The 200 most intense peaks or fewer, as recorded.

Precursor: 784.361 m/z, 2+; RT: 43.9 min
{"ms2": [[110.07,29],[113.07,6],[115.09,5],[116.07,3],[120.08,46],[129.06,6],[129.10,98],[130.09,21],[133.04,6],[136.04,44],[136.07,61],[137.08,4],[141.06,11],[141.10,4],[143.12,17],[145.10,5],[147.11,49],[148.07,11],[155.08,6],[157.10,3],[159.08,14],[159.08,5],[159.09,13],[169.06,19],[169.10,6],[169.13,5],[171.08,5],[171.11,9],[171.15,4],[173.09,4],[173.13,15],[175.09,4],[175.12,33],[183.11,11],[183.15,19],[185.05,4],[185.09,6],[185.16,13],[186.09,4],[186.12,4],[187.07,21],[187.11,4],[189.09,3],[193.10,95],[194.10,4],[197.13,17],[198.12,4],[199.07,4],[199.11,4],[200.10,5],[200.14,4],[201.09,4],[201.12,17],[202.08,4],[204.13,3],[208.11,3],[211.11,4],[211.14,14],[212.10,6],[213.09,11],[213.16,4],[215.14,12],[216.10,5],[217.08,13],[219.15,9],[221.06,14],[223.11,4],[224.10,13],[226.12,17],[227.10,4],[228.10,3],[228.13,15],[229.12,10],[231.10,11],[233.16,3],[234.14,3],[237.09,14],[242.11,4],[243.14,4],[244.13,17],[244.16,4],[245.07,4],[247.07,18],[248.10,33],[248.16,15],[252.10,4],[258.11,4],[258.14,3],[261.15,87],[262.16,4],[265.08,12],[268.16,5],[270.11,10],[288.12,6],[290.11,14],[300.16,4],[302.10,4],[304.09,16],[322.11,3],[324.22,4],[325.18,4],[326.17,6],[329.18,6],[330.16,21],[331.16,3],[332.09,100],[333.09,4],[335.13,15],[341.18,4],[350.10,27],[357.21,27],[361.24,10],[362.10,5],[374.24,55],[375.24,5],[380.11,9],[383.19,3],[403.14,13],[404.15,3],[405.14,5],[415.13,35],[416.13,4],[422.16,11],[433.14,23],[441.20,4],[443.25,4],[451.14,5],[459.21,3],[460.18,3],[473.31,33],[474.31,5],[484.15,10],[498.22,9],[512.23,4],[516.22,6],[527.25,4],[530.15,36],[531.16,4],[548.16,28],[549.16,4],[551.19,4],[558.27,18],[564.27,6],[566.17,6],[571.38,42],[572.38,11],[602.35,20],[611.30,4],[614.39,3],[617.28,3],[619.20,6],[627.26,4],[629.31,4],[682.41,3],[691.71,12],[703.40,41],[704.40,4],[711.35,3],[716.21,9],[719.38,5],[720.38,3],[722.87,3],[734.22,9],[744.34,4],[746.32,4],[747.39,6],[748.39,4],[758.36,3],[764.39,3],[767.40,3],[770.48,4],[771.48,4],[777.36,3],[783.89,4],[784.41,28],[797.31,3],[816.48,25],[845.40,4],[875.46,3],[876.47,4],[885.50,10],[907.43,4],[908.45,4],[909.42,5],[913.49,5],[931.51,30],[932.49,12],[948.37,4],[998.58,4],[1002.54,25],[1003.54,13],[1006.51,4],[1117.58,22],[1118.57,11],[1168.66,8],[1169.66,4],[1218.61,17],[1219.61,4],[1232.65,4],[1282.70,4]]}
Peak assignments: 129.10 y1-H2O | 130.09 y1-NH3 | 147.11 y1 | 159.08 a2 | 169.06 b2-H2O | 187.07 b2 | 243.14 y2-H2O | 244.13 y2-NH3 | 261.15 y2 | 262.16 y2+i | 270.11 internal TDA-H2O | 288.12 internal TDA | 300.16 internal ADL | 302.10 internal DAD | 322.11 a3 | 330.16 internal DLT | 332.09 b3-H2O | 333.09 b3-H2O+i | 350.10 b3 | 357.21 y3-NH3 | 362.10 internal M[Dioxidation]TD-H2O | 374.24 y3 | 375.24 y3+i | 380.11 internal M[Dioxidation]TD | 403.14 internal TDAD | 433.14 b4-H2O | 443.25 internal LTEV | 451.14 b4 | 459.21 internal DLTE | 473.31 y4 | 474.31 y4+i | 548.16 b5-H2O | 549.16 b5-H2O+i | 566.17 b5 | 602.35 y5 | 619.20 b6-H2O | 703.40 y6 | 704.40 y6+i | 734.22 b7-H2O | 816.48 y7 | 913.49 y8-H2O | 931.51 y8 | 1002.54 y9 | 1003.54 y9+i | 1117.58 y10 | 1118.57 y10+i | 1218.61 y11 | 1219.61 y11+i
Best match: EGM[Dioxidation]TDADLTEVINK, probability 90%
Modified residues: dioxidation on M3
Calculated monoisotopic mass: 1566.7083 Da
Matched intensity: 41%
Bonds covered: 12 of 13
Protein: S-adenosylmethionine synthase (PHATRDRAFT_bd913, B7S466)
Position in protein: 327-340
Stretches of unproven order: E1-G2

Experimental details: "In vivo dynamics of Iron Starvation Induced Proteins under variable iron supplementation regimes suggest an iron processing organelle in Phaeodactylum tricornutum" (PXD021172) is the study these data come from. Species of origin: Phaeodactylum tricornutum. Conditions of this sample: material: cells. Enzymatic digestion was performed using trypsin. The spectra were recorded on Q Exactive Plus.